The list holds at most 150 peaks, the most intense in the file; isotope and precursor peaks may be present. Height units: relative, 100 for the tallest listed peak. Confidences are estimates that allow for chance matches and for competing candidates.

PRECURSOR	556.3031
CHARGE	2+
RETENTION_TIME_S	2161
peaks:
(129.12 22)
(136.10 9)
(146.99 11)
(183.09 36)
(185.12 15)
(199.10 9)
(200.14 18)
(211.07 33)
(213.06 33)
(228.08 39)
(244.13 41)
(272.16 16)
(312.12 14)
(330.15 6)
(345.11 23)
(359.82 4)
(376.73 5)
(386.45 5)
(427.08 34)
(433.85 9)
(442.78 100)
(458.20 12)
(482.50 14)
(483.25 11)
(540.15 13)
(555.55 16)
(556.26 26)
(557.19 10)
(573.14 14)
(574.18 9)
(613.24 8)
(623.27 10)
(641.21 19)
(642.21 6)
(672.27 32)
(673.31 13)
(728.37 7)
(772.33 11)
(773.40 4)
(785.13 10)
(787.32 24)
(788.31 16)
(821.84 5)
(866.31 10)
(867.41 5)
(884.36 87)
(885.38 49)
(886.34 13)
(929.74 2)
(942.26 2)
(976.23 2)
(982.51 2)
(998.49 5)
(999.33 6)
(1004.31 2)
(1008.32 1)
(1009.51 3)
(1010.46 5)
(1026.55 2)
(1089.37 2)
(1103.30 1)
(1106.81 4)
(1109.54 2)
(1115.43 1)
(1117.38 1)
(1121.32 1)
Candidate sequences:
  LNPDVDITPK - 99%
Modifications: none
Chemical formula: C49H82N12O17
Calculated monoisotopic mass: 1110.5921 Da
Precursor error: -0.4 ppm
Matched intensity: 55%
Bond coverage: 9 of 9
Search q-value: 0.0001
Observed mass: 1110.592 Da
Order taken from the database: none
Annotation:
y8++: 442.78
y8: 884.36
y8 isotope: 885.38
y2: 244.13
b2: 228.08
b2-NH3: 211.07
y6: 672.27
y7: 787.32
y3: 345.11
a2: 200.14
y7 isotope: 788.31
y5: 573.14
y6 isotope: 673.31
y4: 458.20
y1: 146.99
y8-H2O: 866.31
y8-H2O++: 433.85
y9: 998.49

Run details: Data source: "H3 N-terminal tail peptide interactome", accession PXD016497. The biological material was derived from Xenopus laevis. Conditions of this sample: material: egg extract; extract: biotinylated H3.3 N-terminal tail peptide pull-down, streptavidin beads. The protein sample was treated with trypsin for digestion. Fragmentation by HCD; spectra measured on Orbitrap Fusion. Fragment m/z values are accurate only to about 0.5.